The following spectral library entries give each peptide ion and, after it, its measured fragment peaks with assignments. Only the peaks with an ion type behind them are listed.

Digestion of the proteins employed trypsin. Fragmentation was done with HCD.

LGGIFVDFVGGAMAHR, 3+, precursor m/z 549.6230
Ion at 101.071, int. 11 int(GA-CO)
Ion at 104.053, int. 8 imm M
Ion at 110.071, int. 26 imm H
Ion at 120.081, int. 99 imm F
Ion at 129.066, int. 9 int(GA)
Ion at 143.118, int. 23 a2
Ion at 171.113, int. 18 b2
Ion at 175.119, int. 38 y1
Ion at 219.150, int. 19 int(FV-CO)
Ion at 228.134, int. 32 b3
Ion at 235.108, int. 8 int(DF-CO)
Ion at 247.145, int. 10 int(FV)
Ion at 263.103, int. 7 int(DF)
Ion at 350.171, int. 7 y7²⁺
Ion at 362.171, int. 24 int(FVD)
Ion at 375.203, int. 8 int(GGIF)
Ion at 383.216, int. 10 y3
Ion at 514.255, int. 10 y4
Ion at 585.294, int. 8 y5
Ion at 642.314, int. 15 y6
Ion at 699.336, int. 100 y7
Ion at 798.404, int. 31 y8
Ion at 945.472, int. 21 y9
Ion at 1060.500, int. 33 y10
Ion at 1159.576, int. 8 y11
Chance of being right: 0.99

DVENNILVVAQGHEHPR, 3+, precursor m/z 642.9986
Ion at 102.055, int. 6 imm E
Ion at 185.165, int. 6 int(LV-CO)
Ion at 187.108, int. 100 a2
Ion at 200.139, int. 5 int(NI-CO)
Ion at 213.160, int. 7 int(LV)
Ion at 215.103, int. 19 b2
Ion at 226.082, int. 5 int(EN-H2O)
Ion at 228.134, int. 4 int(NI)
Ion at 229.093, int. 10 int(NN)
Ion at 244.093, int. 7 int(EN)
Ion at 272.172, int. 16 y2
Ion at 340.125, int. 8 int(ENN-H2O)
Ion at 341.218, int. 3 int(NIL)
Ion at 342.177, int. 8 int(NNI)
Ion at 344.145, int. 4 b3
Ion at 358.136, int. 9 int(ENN)
Ion at 409.231, int. 10 y3
Ion at 466.228, int. 12 y8²⁺
Ion at 471.220, int. 5 int(ENNI)
Ion at 515.763, int. 18 y9²⁺
Ion at 538.273, int. 5 y4
Ion at 565.297, int. 16 y10²⁺
Ion at 621.839, int. 23 y11²⁺
Ion at 675.332, int. 7 y5
Ion at 678.381, int. 6 y12²⁺
Ion at 732.354, int. 22 y6
Ion at 735.403, int. 3 y13²⁺
Ion at 792.424, int. 4 y14²⁺
Ion at 856.946, int. 6 y15²⁺
Ion at 860.413, int. 16 y7
Ion at 931.449, int. 39 y8
Ion at 1030.518, int. 41 y9
Ion at 1129.587, int. 26 y10
Ion at 1242.671, int. 20 y11
Chance of being right: 0.99